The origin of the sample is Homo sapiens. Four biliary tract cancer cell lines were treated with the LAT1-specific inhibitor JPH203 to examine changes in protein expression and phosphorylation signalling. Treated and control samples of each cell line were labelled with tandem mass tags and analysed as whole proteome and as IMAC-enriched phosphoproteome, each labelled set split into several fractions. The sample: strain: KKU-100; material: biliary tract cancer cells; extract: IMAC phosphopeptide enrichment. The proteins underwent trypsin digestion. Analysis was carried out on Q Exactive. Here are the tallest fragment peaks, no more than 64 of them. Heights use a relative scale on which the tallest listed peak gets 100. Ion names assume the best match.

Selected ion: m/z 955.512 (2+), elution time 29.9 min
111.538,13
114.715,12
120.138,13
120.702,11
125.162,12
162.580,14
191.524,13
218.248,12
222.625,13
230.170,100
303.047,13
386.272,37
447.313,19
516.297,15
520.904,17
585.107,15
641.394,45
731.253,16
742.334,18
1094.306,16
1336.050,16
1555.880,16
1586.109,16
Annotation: {"whole tag": 230.170, "b1": 386.272, "y2": 447.313, "y4": 641.394}
Top candidate: (+229.16)-RRS(+79.97)PPPGPDGHAK(+229.16) [probable]
Mods: a TMT 6/10/11-plex tag on the N-terminus, phosphorylation on S3 and a TMT 6/10/11-plex tag on K13 | Formula: C74[13C]8H135N24[15N]2O24P | Matched intensity: 43% | Backbone bonds with an ion: 3 of 12 | Protein's organism: Homo sapiens